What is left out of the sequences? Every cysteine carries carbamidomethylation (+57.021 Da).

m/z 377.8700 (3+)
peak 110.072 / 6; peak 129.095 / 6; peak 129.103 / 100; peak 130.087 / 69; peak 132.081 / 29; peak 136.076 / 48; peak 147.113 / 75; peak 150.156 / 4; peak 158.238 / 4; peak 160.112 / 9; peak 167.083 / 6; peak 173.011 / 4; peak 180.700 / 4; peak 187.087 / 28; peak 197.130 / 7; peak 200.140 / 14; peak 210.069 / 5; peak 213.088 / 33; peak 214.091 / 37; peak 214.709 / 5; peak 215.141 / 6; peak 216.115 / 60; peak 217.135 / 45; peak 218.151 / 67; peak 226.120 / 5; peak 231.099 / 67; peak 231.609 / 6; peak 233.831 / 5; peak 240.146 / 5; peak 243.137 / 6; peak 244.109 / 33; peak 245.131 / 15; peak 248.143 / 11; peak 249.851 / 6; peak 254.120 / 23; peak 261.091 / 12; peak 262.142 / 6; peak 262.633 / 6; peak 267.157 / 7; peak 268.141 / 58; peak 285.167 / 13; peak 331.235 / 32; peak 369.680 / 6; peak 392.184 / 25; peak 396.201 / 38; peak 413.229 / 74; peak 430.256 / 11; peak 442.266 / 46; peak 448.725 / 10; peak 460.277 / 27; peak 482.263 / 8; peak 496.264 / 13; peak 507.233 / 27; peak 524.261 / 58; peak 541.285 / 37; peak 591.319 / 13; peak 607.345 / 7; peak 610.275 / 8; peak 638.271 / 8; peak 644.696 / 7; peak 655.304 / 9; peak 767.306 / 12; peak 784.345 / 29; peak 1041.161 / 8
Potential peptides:
1. QRQQMELAK [99%]
Mods: none
Chemical formula: C46H82N16O15S
Monoisotopic mass: 1130.5866 Da
Error: +1.4 ppm
Share of listed intensity explained: 57%
Backbone bonds with an ion: 7 of 8
From protein: Transcription factor SOX-5 (SOX5, P35711)
Position in protein: 234-242
Species: Homo sapiens
Residues whose order the peaks leave open: Q1-R2
Ions assigned:
peak 110.072 / 6 [?]; peak 129.095 / 6 [?]; peak 129.103 / 100 [y1-H2O]; peak 130.087 / 69 [y1-NH3]; peak 132.081 / 29 [?]; peak 136.076 / 48 [?]; peak 147.113 / 75 [y1]; peak 150.156 / 4 [?]; peak 158.238 / 4 [?]; peak 160.112 / 9 [?]; peak 167.083 / 6 [?]; peak 173.011 / 4 [?]; peak 180.700 / 4 [?]; peak 187.087 / 28 [?]; peak 197.130 / 7 [?]; peak 200.140 / 14 [y2-H2O]; peak 210.069 / 5 [?]; peak 213.088 / 33 [?]; peak 214.091 / 37 [?]; peak 214.709 / 5 [?]; peak 215.141 / 6 [internal EL-CO]; peak 216.115 / 60 [?]; peak 217.135 / 45 [?]; peak 218.151 / 67 [y2]; peak 226.120 / 5 [?]; peak 231.099 / 67 [?]; peak 231.609 / 6 [?]; peak 233.831 / 5 [?]; peak 240.146 / 5 [?]; peak 243.137 / 6 [internal EL]; peak 244.109 / 33 [?]; peak 245.131 / 15 [?]; peak 248.143 / 11 [?]; peak 249.851 / 6 [?]; peak 254.120 / 23 [?]; peak 261.091 / 12 [internal ME]; peak 262.142 / 6 [b4-H2O^2]; peak 262.633 / 6 [b4-NH3^2]; peak 267.157 / 7 [b2-H2O]; peak 268.141 / 58 [b2-NH3]; peak 285.167 / 13 [b2]; peak 331.235 / 32 [y3]; peak 369.680 / 6 [?]; peak 392.184 / 25 [b6-H2O^2]; peak 396.201 / 38 [b3-NH3]; peak 413.229 / 74 [b3]; peak 430.256 / 11 [?]; peak 442.266 / 46 [y4-H2O]; peak 448.725 / 10 [b7-H2O^2]; peak 460.277 / 27 [y4]; peak 482.263 / 8 [?]; peak 496.264 / 13 [?]; peak 507.233 / 27 [?]; peak 524.261 / 58 [b4-NH3]; peak 541.285 / 37 [b4]; peak 591.319 / 13 [y5]; peak 607.345 / 7 [?]; peak 610.275 / 8 [?]; peak 638.271 / 8 [?]; peak 644.696 / 7 [?]; peak 655.304 / 9 [b5-NH3]; peak 767.306 / 12 [?]; peak 784.345 / 29 [b6-NH3]; peak 1041.161 / 8 [?]

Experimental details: Taxonomy: Homo sapiens. Proteolysis: trypsin. Fragmentation was carried out by HCD.